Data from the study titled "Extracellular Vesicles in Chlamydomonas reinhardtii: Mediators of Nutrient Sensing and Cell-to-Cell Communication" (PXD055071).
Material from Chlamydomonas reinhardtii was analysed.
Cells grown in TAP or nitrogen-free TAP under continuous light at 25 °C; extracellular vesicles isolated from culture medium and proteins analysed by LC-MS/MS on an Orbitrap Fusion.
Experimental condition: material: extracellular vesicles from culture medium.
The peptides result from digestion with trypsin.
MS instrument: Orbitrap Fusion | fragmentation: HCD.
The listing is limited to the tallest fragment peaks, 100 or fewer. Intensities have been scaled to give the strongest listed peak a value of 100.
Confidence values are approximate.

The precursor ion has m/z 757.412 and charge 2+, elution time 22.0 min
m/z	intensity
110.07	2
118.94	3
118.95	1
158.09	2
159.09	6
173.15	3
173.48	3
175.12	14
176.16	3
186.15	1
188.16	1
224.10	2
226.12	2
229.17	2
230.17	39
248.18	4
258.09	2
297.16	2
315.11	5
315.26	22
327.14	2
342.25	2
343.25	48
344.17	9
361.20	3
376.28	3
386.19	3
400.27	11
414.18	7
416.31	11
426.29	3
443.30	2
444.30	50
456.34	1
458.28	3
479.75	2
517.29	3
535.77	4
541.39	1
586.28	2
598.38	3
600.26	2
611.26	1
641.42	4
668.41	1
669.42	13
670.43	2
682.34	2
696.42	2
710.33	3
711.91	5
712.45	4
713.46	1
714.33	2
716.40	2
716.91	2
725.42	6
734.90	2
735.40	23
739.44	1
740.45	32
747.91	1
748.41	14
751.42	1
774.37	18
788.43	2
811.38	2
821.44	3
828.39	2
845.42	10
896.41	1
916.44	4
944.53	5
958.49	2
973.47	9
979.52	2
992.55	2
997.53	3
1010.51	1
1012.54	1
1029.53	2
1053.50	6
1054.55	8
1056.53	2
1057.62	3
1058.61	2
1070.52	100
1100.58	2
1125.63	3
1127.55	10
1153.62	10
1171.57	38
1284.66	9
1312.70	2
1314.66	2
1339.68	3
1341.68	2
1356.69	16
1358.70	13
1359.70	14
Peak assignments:
y1 +R: 175.12
y2 +W: 361.20
y4 +GV: 517.29
y6 +PC[+57.0215]: 774.37
y7 +A: 845.42
y8 +A: 916.44
y9 +G: 973.47
y10 +P: 1070.52
y10(2+): 535.77
y11 +T: 1171.57
y11(2+): 586.28
b1 +[+229.1629]-L: 343.25
b2 +T: 444.30
b4 +PG: 598.38
b5 +A: 669.42
b6 +A: 740.45
b8 +PC[+57.0215]: 997.53
b9 +G: 1054.55
b10 +V: 1153.62
y1-NH3: 158.09
y2-NH3: 344.17
y7-NH3: 828.39
y10-NH3: 1053.50
b2-H2O: 426.29
b8-H2O: 979.52
a1: 315.26
a2: 416.31
a5: 641.42
a10: 1125.63
prec-H2O(2+): 748.41
internal-PGA: 226.12
internal-PC[+57.0215]: 258.09
internal-PGAA: 297.16
internal-PC[+57.0215]G: 315.11
internal-PC[+57.0215]GV: 414.18
internal-PC[+57.0215]GVW: 600.26
imm. W: 159.09
intact tag: 230.17
Likeliest peptide: [+229.1629]-LTPGAAPC[+57.0215]GVWR
Probability correct: 0.99
Other candidates: n/a
Elemental formula: C65[13C]4H109N18[15N]O17S | Calculated monoisotopic mass: 1512.8074 Da | Explained intensity: 70% | Backbone bonds with an ion: 10 of 11 | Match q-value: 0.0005 | Taxon: Chlamydomonas reinhardtii | Measured neutral mass: 1512.809 Da | Order not fixed by the main ion series: P7-C8